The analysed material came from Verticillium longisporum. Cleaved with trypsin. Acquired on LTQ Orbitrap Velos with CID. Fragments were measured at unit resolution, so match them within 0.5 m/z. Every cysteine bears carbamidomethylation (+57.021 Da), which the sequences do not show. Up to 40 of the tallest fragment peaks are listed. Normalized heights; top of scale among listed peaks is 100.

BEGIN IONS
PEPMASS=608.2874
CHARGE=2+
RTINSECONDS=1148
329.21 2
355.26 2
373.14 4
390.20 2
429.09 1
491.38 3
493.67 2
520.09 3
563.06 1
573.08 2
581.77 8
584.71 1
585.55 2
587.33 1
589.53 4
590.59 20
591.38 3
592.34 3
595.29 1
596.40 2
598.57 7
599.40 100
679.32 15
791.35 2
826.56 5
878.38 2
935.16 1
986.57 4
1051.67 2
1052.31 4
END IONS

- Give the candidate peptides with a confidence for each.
  QTCFSTTSGVK
How sure: firm

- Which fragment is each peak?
  - b3-NH3, 373.14
- y5, 491.38
- b4-NH3, 520.09
- y6, 592.34
- prec-H2O 2+, 599.40
- y7, 679.32
- y9, 986.57
- b10-NH3, 1052.31